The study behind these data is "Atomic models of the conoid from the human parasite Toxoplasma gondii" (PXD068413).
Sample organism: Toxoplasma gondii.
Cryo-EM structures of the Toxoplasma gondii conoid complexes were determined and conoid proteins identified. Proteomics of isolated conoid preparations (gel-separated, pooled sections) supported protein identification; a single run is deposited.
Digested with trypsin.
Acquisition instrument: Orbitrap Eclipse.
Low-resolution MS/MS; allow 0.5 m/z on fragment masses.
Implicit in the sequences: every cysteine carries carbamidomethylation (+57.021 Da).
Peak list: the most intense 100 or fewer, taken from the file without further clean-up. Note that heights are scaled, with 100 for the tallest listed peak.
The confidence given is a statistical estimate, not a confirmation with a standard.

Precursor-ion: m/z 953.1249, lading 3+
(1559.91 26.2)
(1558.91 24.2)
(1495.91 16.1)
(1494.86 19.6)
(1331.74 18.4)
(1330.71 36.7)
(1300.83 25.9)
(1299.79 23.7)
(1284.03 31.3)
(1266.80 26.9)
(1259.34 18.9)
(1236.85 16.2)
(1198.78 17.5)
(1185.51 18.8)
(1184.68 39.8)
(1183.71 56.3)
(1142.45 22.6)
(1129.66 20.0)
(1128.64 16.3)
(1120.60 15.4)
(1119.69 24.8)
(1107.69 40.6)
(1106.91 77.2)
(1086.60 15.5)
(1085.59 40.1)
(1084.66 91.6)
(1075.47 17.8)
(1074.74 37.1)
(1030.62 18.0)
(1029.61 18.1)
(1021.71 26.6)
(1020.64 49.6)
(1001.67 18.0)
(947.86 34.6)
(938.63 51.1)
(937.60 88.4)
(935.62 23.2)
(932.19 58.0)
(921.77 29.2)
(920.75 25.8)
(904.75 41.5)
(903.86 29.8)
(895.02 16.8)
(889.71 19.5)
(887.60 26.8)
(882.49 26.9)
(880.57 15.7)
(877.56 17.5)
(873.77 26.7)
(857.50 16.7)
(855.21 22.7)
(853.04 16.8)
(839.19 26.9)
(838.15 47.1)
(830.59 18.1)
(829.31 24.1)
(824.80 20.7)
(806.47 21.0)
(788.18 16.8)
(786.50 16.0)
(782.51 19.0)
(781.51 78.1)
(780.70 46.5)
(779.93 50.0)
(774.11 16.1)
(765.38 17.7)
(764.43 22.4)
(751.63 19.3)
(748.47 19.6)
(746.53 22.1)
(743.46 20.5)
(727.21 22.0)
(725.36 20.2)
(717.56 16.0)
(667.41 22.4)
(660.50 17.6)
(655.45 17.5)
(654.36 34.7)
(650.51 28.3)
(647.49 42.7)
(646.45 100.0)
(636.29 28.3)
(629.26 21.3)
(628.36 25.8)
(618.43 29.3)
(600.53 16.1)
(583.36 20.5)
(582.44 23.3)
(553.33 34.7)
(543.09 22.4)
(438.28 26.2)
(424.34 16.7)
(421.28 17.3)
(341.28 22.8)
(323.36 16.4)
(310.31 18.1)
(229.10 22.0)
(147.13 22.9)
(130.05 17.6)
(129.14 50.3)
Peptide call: KVIM(+15.99)SAPPKDDTPMFVM(+15.99)GVNNDQYK
Assignment confidence: very strong, 99%
Modified residues: oxidation on M4 and oxidation on M17
Intensity explained: 44%
Cleavages seen: 17 of 24
Protein match: Glyceraldehyde-3-phosphate dehydrogenase (GAPDH1, A0A125YJ40)
Location: 266-290
Order not fixed by the main ion series: K1-I3, M4-S5, P8-D11, P13-M14
Assignments: 646.45 -> b6; 1084.66 -> y9; 937.60 -> y8; 781.51 -> y6; 1106.91 -> y19 2+; 1183.71 -> y10; 938.63 -> y8 13C; 779.93 -> y13 2+; 838.15 -> b15 2+; 647.49 -> b6 13C; 1085.59 -> y9 13C; 1184.68 -> y10 13C; 1330.71 -> y11; 553.33 -> y4; 650.51 -> b12 2+ or y5-NH3; 887.60 -> b16 2+; 438.28 -> y3; 1559.91 -> y13 13C; 1558.91 -> y13; 1299.79 -> b12; 147.13 -> y1; 1142.45 -> y20 2+; 667.41 -> y5; 764.43 -> y6-NH3 or b14 2+; 743.46 -> b7; 782.51 -> y6 13C; 1259.34 -> y22 2+; 1331.74 -> y11 13C; 830.59 -> y14 2+; 310.31 -> y2; 1198.78 -> b11; 323.36 -> b3-H2O; 880.57 -> y7